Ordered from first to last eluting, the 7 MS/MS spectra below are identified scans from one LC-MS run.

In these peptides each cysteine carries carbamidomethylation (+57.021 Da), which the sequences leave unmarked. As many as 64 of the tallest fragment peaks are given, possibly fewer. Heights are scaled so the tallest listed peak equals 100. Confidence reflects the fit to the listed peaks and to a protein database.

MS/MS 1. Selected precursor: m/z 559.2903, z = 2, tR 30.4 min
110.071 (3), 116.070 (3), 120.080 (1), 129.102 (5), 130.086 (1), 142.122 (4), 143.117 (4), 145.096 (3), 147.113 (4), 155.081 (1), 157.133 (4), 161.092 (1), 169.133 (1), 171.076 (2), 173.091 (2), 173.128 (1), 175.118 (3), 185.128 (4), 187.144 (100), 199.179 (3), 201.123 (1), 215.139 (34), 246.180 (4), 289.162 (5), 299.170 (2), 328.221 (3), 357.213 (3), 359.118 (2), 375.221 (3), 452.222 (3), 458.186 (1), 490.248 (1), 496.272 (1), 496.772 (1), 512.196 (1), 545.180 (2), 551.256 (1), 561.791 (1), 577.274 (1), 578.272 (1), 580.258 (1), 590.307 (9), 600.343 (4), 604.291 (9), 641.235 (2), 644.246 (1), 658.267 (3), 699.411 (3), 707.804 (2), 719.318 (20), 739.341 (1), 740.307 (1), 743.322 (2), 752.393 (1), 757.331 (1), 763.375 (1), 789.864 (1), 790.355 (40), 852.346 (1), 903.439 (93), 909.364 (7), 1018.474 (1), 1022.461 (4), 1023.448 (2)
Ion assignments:
* 129.10 = y(1)-H2O
* 130.09 = y(1)-NH3
* 147.11 = y(1)
* 157.13 = internal LA-CO
* 185.13 = internal LA
* 187.14 = a(2)
* 215.14 = b(2)
* 246.18 = y(2)
* 328.22 = b(3)
* 357.21 = y(3)-H2O
* 359.12 = internal NDE
* 375.22 = y(3)
* 452.22 = y(8) 2+
* 458.19 = internal NDEV
* 490.25 = y(4)
* 496.27 = b(5)-H2O
* 604.29 = y(5)
* 719.32 = y(6)
* 790.36 = y(7)
* 903.44 = y(8)
Peptide: TILADNDEVK
Posterior probability: 99%
Modifications: none | Precursor error: -0.2 ppm | Species: Homo sapiens | Order not shown by the fragments: T1-I2

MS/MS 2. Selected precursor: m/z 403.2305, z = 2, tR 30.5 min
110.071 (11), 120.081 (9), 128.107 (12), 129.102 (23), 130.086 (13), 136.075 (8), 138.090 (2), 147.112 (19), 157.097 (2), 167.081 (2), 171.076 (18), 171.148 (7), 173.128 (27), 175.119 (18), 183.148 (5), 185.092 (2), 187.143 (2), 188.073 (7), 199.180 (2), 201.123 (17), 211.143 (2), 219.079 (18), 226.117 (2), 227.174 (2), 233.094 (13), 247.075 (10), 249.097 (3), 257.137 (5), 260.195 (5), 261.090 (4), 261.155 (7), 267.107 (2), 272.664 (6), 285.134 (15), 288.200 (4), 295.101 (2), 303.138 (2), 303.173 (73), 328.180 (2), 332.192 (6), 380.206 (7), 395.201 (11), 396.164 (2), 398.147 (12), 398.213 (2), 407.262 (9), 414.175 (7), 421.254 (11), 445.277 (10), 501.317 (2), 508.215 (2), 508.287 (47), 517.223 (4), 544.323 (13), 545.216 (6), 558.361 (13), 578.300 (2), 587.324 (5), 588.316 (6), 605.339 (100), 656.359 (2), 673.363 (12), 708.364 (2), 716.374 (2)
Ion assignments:
* 120.08 = imm(F)
* 157.10 = internal PS-CO
* 167.08 = internal PS-H2O
* 173.13 = a(2)
* 175.12 = y(1)
* 185.09 = internal PS
* 201.12 = b(2)
* 303.17 = y(5) 2+
* 421.25 = y(3)
* 508.29 = y(4)
* 587.32 = y(5)-H2O
* 588.32 = y(5)-NH3
* 605.34 = y(5)
Peptide: VTPSFVR
Posterior probability: 85%
Lower-ranked matches: TVPGYLR (confidence 5%)
The evidence is split between these peptides.
Modifications: none | Precursor error: -3.6 ppm | Species: Homo sapiens | Order not shown by the fragments: V1-T2, F5-V6

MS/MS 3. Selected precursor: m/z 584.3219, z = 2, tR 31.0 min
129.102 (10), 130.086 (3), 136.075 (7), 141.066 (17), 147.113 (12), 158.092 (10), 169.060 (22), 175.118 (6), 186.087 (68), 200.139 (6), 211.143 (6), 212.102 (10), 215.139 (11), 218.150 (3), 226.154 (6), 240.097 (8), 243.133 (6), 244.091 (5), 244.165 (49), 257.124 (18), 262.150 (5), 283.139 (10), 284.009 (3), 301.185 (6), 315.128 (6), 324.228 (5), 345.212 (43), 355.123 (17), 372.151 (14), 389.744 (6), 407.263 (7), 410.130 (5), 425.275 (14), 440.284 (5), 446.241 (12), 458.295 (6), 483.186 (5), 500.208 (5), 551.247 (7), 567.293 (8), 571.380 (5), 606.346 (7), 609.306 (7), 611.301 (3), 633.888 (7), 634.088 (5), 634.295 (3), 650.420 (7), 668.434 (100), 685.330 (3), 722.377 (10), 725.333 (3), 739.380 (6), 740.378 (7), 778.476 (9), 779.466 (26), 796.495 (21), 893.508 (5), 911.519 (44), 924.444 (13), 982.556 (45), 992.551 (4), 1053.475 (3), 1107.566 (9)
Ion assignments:
* 129.10 = y(1)-H2O
* 130.09 = y(1)-NH3
* 147.11 = y(1)
* 158.09 = a(2)
* 169.06 = b(2)-NH3
* 186.09 = b(2)
* 211.14 = internal PL
* 215.14 = internal LT
* 226.15 = y(2)-H2O
* 240.10 = b(3)-NH3
* 244.09 = internal N[Deamidated]Q
* 244.17 = y(2)
* 257.12 = b(3)
* 315.13 = internal AN[Deamidated]Q
* 324.23 = internal PLL
* 345.21 = y(3)
* 355.12 = b(4)-NH3
* 372.15 = b(4)
* 389.74 = y(7)-H2O 2+
* 425.28 = internal PLLT
* 440.28 = y(4)-H2O
* 458.30 = y(4)
* 483.19 = b(5)-NH3
* 500.21 = b(5)
* 571.38 = y(5)
* 650.42 = y(6)-H2O
* 668.43 = y(6)
* 778.48 = y(7)-H2O
* 779.47 = y(7)-NH3
* 796.50 = y(7)
* 893.51 = y(8)-H2O
* 911.52 = y(8)
* 982.56 = y(9)
Peptide: ANAN[Deamidated]QPLLTPK
Posterior probability: 99%
Modifications: deamidation on N4 | Precursor error: -0.2 ppm | Species: Homo sapiens | Order not shown by the fragments: A1-N2

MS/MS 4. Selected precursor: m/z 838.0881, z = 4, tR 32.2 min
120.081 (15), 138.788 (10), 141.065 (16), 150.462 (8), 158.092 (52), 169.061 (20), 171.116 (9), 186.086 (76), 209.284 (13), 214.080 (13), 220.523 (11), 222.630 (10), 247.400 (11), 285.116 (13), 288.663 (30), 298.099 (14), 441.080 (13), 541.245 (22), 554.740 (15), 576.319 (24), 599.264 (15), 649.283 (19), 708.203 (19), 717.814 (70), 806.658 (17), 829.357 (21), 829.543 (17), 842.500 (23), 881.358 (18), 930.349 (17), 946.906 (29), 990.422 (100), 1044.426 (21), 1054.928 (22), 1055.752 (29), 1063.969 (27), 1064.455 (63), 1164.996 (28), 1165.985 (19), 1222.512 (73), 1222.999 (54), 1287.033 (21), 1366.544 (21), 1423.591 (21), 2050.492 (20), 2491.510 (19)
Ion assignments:
* 120.08 = imm(F)
* 158.09 = a(2)
* 169.06 = b(2)-NH3
* 186.09 = b(2)
* 288.66 = y(5) 2+
* 541.25 = y(10) 2+
* 576.32 = y(5)
* 649.28 = y(12) 2+
* 717.81 = y(13) 2+
* 946.91 = y(17) 2+
* 990.42 = y(18) 2+
* 1063.97 = y(19) 2+
* 1064.46 = y(10)-NH3
* 1165.00 = y(21) 2+
* 1222.51 = y(22) 2+
* 1287.03 = y(23) 2+
* 1423.59 = y(26) 2+
Peptide: NAGSSSDGTEDSDFSTDLEHTDSSESDGTSRR
Posterior probability: 90%
Modifications: none | Precursor error: -4.1 ppm | Species: Homo sapiens | Order not shown by the fragments: N1-A2, G3-S6, D7-T9, S12-D13, T16-E19, T21-D22, S23-D27, G28-R32

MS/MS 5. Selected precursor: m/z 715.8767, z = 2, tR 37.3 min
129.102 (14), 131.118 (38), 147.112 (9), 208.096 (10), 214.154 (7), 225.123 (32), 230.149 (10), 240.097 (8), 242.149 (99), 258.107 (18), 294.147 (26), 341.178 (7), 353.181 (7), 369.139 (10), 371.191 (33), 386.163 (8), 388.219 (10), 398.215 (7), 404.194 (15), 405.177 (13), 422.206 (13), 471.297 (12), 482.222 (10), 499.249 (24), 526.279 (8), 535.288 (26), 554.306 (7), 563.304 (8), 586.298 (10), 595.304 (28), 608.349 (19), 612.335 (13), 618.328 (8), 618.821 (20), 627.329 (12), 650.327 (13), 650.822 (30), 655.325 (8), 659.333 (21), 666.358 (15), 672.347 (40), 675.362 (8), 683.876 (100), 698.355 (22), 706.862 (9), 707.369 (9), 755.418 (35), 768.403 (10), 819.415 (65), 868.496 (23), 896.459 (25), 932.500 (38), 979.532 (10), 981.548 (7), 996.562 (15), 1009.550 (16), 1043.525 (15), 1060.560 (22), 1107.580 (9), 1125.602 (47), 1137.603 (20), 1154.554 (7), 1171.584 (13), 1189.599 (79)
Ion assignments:
* 129.10 = y(1)-H2O
* 147.11 = y(1)
* 214.15 = a(2)
* 225.12 = b(2)-NH3
* 230.15 = y(2)-CH4SO
* 240.10 = internal QE-H2O
* 242.15 = b(2)
* 258.11 = internal QE
* 294.15 = y(2)
* 353.18 = b(3)-H2O
* 371.19 = b(3)
* 386.16 = internal QEQ
* 398.22 = internal IFH
* 404.19 = y(3)-H2O
* 405.18 = y(3)-NH3
* 422.21 = y(3)
* 482.22 = b(4)-NH3
* 499.25 = b(4)
* 526.28 = internal QIFH
* 535.29 = y(4)
* 563.30 = y(9)-CH4SO 2+
* 586.30 = y(9)-H2O 2+
* 595.30 = y(9) 2+
* 608.35 = y(5)-CH4SO
* 612.34 = b(5)
* 650.33 = y(10)-H2O 2+
* 650.82 = y(10)-NH3 2+
* 655.33 = y(5)-NH3
* 659.33 = y(10) 2+
* 672.35 = y(5)
* 683.88 = precursor-CH4SO 2+
* 755.42 = y(6)-CH4SO
* 819.42 = y(6)
* 868.50 = y(7)-CH4SO
* 896.46 = b(7)
* 932.50 = y(7)
* 981.55 = a(8)
* 996.56 = y(8)-CH4SO
* 1009.55 = b(8)
* 1043.53 = y(8)-NH3
* 1060.56 = y(8)
* 1125.60 = y(9)-CH4SO
* 1137.60 = b(9)
* 1171.58 = y(9)-H2O
* 1189.60 = y(9)
Peptide: LQEQIFHLQM[Oxidation]K
Posterior probability: 99%
Modifications: oxidation on M10 | Precursor error: +0.1 ppm | Species: Homo sapiens | Order not shown by the fragments: none

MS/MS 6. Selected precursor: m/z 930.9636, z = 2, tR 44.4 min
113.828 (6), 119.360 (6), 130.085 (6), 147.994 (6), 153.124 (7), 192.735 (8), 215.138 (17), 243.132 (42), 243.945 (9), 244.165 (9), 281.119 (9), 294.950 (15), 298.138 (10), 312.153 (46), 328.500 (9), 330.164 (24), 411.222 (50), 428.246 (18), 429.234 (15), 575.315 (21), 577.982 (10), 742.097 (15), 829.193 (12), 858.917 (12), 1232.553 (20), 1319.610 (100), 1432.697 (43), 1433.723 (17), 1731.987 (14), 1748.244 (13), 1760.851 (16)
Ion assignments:
* 130.09 = y(1)-NH3
* 215.14 = a(2)
* 243.13 = b(2)
* 244.17 = y(2)
* 312.15 = b(3)-H2O
* 330.16 = b(3)
* 411.22 = b(4)-H2O
* 428.25 = y(4)
* 429.23 = b(4)
* 575.32 = y(5)
* 1319.61 = y(12)
* 1432.70 = y(13)
Peptide: LESVISDEGDLQFPSPK
Posterior probability: 90%
Modifications: none | Precursor error: -1.4 ppm | Species: Homo sapiens | Order not shown by the fragments: L1-E2, S6-Q12, P14-S15, P16-K17

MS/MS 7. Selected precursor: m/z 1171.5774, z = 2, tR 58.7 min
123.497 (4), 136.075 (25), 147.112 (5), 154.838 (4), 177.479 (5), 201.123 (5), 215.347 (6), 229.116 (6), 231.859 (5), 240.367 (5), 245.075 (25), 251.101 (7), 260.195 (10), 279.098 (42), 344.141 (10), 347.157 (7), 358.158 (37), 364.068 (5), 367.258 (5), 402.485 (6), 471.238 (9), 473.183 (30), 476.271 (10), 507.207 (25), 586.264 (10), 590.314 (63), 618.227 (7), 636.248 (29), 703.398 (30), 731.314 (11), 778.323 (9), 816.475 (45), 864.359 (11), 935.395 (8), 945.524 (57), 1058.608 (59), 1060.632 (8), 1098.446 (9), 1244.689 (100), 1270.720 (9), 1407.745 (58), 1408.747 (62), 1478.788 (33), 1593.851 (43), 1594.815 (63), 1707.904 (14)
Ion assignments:
* 136.08 = imm(Y)
* 147.11 = y(1)
* 201.12 = internal DL-CO
* 229.12 = internal DL
* 245.08 = internal DE
* 251.10 = a(2)
* 260.20 = y(2)
* 279.10 = b(2)
* 358.16 = internal LDE
* 476.27 = y(4)
* 507.21 = b(4)
* 590.31 = y(5)
* 636.25 = b(5)
* 703.40 = y(6)
* 731.31 = b(6)-H2O
* 816.48 = y(7)
* 864.36 = b(7)
* 935.40 = b(8)
* 945.52 = y(8)
* 1058.61 = y(9)
* 1098.45 = b(9)
* 1244.69 = y(10)
* 1407.75 = y(11)
* 1408.75 = y(11) 13C
* 1478.79 = y(12)
Peptide: YDLDEIDAYWLELINSELK
Posterior probability: 99%
Modifications: none | Precursor error: +1.6 ppm | Species: Homo sapiens | Order not shown by the fragments: Y1-D2, L3-D4, I6-D7, S16-E17

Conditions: Origin (species): Homo sapiens. Proteolysis was carried out with trypsin. Fragmentation = HCD.